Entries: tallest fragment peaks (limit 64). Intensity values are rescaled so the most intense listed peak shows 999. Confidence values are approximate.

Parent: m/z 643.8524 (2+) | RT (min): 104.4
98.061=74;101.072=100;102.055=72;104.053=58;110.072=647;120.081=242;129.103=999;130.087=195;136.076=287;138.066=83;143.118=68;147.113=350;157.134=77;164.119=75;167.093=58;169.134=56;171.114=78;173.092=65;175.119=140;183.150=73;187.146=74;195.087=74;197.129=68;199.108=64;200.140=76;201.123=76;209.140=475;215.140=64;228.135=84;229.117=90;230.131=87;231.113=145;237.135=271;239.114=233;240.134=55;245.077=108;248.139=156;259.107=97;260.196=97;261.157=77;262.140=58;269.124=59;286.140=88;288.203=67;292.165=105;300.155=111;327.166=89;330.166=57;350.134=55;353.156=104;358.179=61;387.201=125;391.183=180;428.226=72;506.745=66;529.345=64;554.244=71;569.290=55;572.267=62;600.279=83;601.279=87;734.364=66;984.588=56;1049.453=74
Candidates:
1. THNIGFPLM(+15.99)IK [very likely, 90%]
Modified residues: oxidation on M9 | Share of listed intensity explained: 37% | Cleavages seen: 4 of 10 | From protein: Acetyl-CoA carboxylase (pod-2, H2L0M0) | Species: Caenorhabditis elegans | Order taken from the database: T1-H2, I4-M9
Annotation: imm M at 104.05, imm H at 110.07, imm F at 120.08, y1-H2O at 129.10, y1-NH3 at 130.09, y1 at 147.11, b2 at 239.11, y2 at 260.20, b3 at 353.16, PLM(+15.99) internal at 358.18, y9-CH4SO at 984.59

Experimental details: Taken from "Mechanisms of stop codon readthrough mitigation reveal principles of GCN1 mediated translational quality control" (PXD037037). Organisms in this study: Caenorhabditis elegans and Homo sapiens. The study examines how metazoan cells clear proteins made by stop codon readthrough into the 3′UTR, involving the BAG6 chaperone complex and the ribosome collision sensor GCN1. Proteomics covers affinity pull-downs (GFP-Trap interactome and mRNA pull-down of a YFP reporter) from C. elegans and samples from human HEK293 cells. Proteins were cut into peptides with trypsin. Instrument used: Q Exactive HF. Fragmentation used: HCD.